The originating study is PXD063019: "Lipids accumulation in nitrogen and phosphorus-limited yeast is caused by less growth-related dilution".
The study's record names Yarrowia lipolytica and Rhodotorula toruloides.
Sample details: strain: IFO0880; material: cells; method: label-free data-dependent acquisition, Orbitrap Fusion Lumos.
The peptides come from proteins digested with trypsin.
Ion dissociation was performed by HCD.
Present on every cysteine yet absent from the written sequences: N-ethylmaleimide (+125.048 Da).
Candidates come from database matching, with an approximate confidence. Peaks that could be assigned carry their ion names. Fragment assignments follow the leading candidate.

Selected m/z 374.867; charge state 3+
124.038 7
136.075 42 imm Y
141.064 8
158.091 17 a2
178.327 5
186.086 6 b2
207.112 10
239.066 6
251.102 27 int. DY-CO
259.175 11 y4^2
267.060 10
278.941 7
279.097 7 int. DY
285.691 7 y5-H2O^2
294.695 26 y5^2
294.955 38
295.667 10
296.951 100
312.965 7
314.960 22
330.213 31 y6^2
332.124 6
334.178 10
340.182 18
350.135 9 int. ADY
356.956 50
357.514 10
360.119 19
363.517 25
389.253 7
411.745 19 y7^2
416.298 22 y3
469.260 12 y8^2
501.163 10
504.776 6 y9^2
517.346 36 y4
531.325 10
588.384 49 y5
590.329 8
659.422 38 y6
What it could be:
1) NADYAATLRK, very high, 99%
PTMs: none; Formula: C48H79N15O16; Calculated mass: 1121.5829 Da; Intensity explained: 47%; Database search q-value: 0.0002; Order taken from the database: L8-K10